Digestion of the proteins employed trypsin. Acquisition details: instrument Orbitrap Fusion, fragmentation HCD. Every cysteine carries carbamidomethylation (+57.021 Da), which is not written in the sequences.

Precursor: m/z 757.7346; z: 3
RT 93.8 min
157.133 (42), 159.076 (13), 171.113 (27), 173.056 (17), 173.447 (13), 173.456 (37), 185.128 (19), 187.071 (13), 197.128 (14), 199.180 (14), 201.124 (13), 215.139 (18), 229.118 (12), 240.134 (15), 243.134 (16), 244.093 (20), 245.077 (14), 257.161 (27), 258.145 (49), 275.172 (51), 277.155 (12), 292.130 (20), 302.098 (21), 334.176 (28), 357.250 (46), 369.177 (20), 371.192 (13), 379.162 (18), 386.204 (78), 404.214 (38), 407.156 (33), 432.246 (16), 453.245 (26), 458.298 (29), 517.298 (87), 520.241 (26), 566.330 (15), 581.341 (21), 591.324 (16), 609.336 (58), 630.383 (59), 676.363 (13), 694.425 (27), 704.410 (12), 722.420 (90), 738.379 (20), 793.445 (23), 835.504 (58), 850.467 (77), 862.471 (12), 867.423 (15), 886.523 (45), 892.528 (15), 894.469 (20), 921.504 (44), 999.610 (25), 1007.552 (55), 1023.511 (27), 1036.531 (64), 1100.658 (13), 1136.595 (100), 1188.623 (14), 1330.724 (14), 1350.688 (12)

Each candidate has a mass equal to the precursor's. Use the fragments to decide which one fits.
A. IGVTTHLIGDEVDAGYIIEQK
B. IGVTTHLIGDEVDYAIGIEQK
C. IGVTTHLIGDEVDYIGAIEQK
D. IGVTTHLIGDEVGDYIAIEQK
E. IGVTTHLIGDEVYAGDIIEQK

Choice A, IGVTTHLIGDEVDAGYIIEQK.

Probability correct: 0.99
Peak identities:
| m/z | ion |
|---|---|
| 159.076 | int(DA-CO) |
| 171.113 | b2+ |
| 173.056 | int(GD) |
| 187.071 | int(DA) |
| 201.124 | int(VT) |
| 215.139 | int(IE-CO) |
| 229.118 | int(EV) |
| 243.134 | int(IE) |
| 244.093 | int(DAG) |
| 245.077 | int(DE) |
| 257.161 | y2-H2O+ |
| 258.145 | y2-NH3+ |
| 275.172 | y2+ |
| 277.155 | int(YI) |
| 292.130 | int(AGY) |
| 302.098 | int(GDE) |
| 334.176 | int(GYI) |
| 371.192 | int(IEQ) |
| 386.204 | y3-H2O+ |
| 404.214 | y3+ |
| 407.156 | int(DAGY) |
| 453.245 | int(TTHL) |
| 517.298 | y4+ |
| 581.341 | a6+ |
| 591.324 | b6-H2O+ |
| 609.336 | b6+ |
| 630.383 | y5+ |
| 694.425 | a7+ |
| 704.410 | b7-H2O+ |
| 722.420 | b7+ |
| 793.445 | y6+ |
| 835.504 | b8+ |
| 850.467 | y7+ |
| 892.528 | b9+ |
| 921.504 | y8+ |
| 1007.552 | b10+ |
| 1036.531 | y9+ |
| 1136.595 | b11+ |
| 1350.688 | b13+ |
Another precursor seems to contribute: ALDNTIDLTVTPLK [z=2] - b2+ 185.128, y3+ 357.250, y4+ 458.298, y8+ 886.523, y9+ 999.610, y10+ 1100.658